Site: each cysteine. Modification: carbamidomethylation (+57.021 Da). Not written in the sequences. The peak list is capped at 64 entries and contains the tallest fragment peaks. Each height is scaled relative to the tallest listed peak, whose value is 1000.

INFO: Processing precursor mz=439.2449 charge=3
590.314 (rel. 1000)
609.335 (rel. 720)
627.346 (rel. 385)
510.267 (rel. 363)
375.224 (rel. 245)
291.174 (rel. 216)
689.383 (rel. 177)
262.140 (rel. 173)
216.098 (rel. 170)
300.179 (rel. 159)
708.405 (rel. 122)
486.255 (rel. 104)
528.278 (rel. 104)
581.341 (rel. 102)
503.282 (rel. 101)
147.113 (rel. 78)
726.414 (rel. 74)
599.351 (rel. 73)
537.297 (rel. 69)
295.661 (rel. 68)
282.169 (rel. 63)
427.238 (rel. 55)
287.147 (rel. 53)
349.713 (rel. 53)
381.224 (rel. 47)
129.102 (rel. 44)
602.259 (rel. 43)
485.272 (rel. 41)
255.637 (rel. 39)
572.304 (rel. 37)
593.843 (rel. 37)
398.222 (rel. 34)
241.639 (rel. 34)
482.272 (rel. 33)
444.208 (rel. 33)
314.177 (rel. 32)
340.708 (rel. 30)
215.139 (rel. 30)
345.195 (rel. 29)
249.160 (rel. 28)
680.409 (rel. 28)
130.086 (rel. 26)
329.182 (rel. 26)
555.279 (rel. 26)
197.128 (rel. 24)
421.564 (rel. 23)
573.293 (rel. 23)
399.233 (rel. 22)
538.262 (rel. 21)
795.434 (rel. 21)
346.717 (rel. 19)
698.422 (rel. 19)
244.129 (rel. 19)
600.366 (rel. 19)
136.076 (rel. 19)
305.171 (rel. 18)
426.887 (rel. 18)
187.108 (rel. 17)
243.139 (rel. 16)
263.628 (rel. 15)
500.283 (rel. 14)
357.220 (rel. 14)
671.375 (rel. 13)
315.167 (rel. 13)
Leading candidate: ELREVVSQIDK
Chance of being right: 0.99
Elemental formula: C56H98N16O20
Mass error: -1.1 ppm
Matched intensity: 82%
Backbone bonds with an ion: 10 of 10
Precursor neutral mass: 1314.713 Da
Matched peaks: 590.314 (y5); 609.335 (b5-H2O); 627.346 (b5); 510.267 (b4-H2O); 375.224 (y3); 689.383 (y6); 262.140 (y2); 216.098 (internal SQ); 708.405 (b6-H2O); 486.255 (y4-NH3); 528.278 (b4); 503.282 (y4); 147.113 (y1); 726.414 (b6); 599.351 (a5); 537.297 (y9++); 295.661 (y5++); 287.147 (y5-NH3++); 381.224 (b3-H2O); 129.102 (y1-H2O); 485.272 (y4-H2O); 255.637 (b4-H2O++); 572.304 (y5-H2O); 593.843 (y10++); 398.222 (b7-H2O++); 444.208 (internal SQID); 314.177 (b5++); 215.139 (a2); 345.195 (y6++); 130.086 (y1-NH3); 329.182 (internal SQI); 573.293 (y5-NH3); 399.233 (b3); 795.434 (b7-H2O); 698.422 (a6); 244.129 (y2-H2O); 305.171 (b5-H2O++); 187.108 (internal VS); 243.139 (y4-H2O++); 500.283 (a4); 671.375 (y6-H2O); 315.167 (internal VSQ)

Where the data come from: Conditions of this sample: run type: standard. Fragmentation was carried out by HCD. Sample: chemically synthesised peptides.